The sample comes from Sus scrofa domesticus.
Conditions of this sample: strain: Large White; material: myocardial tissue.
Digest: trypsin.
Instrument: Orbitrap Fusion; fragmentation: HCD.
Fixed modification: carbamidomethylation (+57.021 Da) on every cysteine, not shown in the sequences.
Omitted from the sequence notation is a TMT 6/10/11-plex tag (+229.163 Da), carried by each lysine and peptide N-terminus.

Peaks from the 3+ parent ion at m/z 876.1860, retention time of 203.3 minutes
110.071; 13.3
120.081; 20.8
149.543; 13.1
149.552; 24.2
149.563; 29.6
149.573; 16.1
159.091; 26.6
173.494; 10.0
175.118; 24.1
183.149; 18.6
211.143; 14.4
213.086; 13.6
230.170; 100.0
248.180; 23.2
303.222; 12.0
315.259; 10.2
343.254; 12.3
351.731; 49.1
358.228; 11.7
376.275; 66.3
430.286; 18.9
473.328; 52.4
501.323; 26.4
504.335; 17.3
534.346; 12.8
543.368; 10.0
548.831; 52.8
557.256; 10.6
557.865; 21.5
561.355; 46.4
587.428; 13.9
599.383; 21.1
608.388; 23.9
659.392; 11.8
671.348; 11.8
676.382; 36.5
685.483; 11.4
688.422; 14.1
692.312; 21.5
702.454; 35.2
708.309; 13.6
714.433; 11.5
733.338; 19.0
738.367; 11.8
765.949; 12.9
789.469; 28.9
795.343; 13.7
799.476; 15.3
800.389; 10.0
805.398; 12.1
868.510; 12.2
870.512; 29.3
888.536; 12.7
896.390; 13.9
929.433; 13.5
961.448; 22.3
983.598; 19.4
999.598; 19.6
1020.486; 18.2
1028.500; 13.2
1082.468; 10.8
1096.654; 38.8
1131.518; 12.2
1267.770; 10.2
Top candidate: KDSVLLTWEPPIIDGGAK [high]
Molecular formula: C113[13C]12H203N24[15N]3O33; Precursor error: +0.4 ppm; Matched intensity: 52%; Backbone bonds with an ion: 12 of 17; Residues whose order the peaks leave open: S3-L5, W8-E9, P11-I12, G16-A17
Labelled peaks:
- 376.275: y1+
- 504.335: y3+
- 561.355: y4+
- 676.382: y5+
- 789.469: y6+
- 999.598: y8+
- 1096.654: y9+
- 548.831: y9++
- 587.428: b1+
- 702.454: b2+
- 351.731: b2++
- 501.323: b5++
- 557.865: b6++
- 608.388: b7++
- 765.949: b9++
- 430.286: y2-NH3+
- 599.383: b7-H2O++
- 870.512: parent-NH3+++
- 183.149: internal PI-CO
- 211.143: internal PI
- 159.091: imm(W)
- 230.170: intact tag